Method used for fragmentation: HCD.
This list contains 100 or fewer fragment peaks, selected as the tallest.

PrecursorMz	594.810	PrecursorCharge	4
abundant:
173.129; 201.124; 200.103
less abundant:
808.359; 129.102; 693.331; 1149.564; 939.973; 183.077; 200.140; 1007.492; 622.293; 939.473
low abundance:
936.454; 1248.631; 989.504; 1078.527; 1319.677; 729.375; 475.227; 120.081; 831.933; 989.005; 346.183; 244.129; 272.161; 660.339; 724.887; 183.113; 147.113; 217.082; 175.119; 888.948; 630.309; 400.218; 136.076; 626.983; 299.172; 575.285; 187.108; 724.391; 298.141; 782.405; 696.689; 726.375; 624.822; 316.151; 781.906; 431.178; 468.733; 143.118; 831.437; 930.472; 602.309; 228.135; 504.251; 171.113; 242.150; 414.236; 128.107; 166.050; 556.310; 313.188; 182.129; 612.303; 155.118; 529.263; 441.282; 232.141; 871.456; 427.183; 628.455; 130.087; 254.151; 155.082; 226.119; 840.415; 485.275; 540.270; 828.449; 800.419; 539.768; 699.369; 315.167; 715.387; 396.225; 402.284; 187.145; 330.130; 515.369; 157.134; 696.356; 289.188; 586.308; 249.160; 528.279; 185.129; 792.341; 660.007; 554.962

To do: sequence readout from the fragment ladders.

Taking the precursor at m/z 594.810 with its charge of 4+, we get a neutral mass of 2375.211 Da.

y series, C-terminal end first, starting from the mass of water plus a proton (19.018):
y1 175.119: +156.101 = R
y2 232.141: +57.022 = G
y3 346.183: +114.042 = N
y4 475.227: +129.044 = E
y5 622.293: +147.066 = F
y6 693.331: +71.038 = A
y7 808.359: +115.028 = D
y8 936.454: +128.095 = K
y9 1007.492: +71.038 = A
y10 1078.527: +71.035 = A
y11 1149.564: +71.037 = A
y12 1248.631: +99.067 = V
y13 1319.677: +71.046 = A
MH+ - last y ion: 1056.54 = an unresolved gap

Reading the b ions from the N-terminus, with a proton (1.007) as the start:
b2 201.124: +200.117 = a gap that fits L/I + S, or T + V (order open)
b3 272.161: +71.037 = A
b4 400.218: +128.057 = Q

From b 400.218, y 1319.677 and the neutral mass: 657.33 = an unresolved gap

From these steps alone: <200.117>AQ<657.33>AVAAAKDAFENGR.

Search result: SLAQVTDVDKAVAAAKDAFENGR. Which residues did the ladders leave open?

200.117 = SL (calculated 200.116)
657.33 = VTDVDK (calculated 657.333)
Peptide mass: 2375.208 Da (calculated).

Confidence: near certain
Interpreted peaks:
mz,ion
120.081,Imm-F
143.118,int AV-CO
157.134,int LA-CO
171.113,int AV
173.129,a2
175.119,y1
183.113,b2-H2O
185.129,int LA
200.103,int AQ
200.140,int KA
201.124,b2
217.082,int TD
228.135,int QV
232.141,y2
242.150,int AVA
244.129,int DK
254.151,b3-H2O
272.161,b3
298.141,int VTD-H2O
299.172,int AQV
313.188,int LAQ
315.167,int DKA
316.151,int VTD
330.130,int DVD
346.183,y3
400.218,b4
414.236,int VDKA
431.178,int TDVD
468.733,y8 2+
475.227,y4
504.251,y9 2+
539.768,y10 2+
540.270,y10 2+ isotope
575.285,y11 2+
622.293,y5
624.822,y12 2+
660.339,y13 2+
693.331,y6
715.387,y14-H2O 2+
724.391,y14 2+
724.887,y14 2+ isotope
781.906,y15 2+
782.405,y15 2+ isotope
808.359,y7
831.437,y16 2+
831.933,y16 2+ isotope
888.948,y17 2+
930.472,y18-H2O 2+
936.454,y8
939.473,y18 2+
939.973,y18 2+ isotope
989.005,y19 2+
989.504,y19 2+ isotope
1007.492,y9
1078.527,y10
1149.564,y11
1248.631,y12
1319.677,y13